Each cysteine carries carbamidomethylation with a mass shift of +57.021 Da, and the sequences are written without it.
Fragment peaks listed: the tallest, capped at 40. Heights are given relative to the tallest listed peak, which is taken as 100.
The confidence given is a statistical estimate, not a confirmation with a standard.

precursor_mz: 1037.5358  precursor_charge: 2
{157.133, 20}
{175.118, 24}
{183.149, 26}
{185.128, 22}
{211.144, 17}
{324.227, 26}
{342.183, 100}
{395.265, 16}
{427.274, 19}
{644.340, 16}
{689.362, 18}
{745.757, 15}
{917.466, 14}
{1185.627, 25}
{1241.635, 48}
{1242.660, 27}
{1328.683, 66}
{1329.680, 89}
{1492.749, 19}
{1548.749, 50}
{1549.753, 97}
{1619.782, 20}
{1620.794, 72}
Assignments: y1 +R 175.118, y7 689.362, y9 +LD 917.466, y13 1241.635, y14 +S 1328.683, y16 +GY 1548.749, y17 +A 1619.782, b3 +MPL 342.183, internal LA-CO 157.133, internal PL-CO 183.149, internal LA 185.128, internal PL 211.144, internal PLL 324.227, internal PLLA 395.265, y14 isotope 1329.680
Match: MPLLAGYSGPAVLDESGGAIR (0.90)
Modified residues: none; Molecular formula: C91H148N24O29S; Mass error: +0.3 ppm; Share of listed intensity explained: 66%; Observed mass: 2073.057 Da

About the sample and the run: The sample derives from Microbacterium sp. Digestion was done with trypsin. Note that the instrument was Q Exactive HF.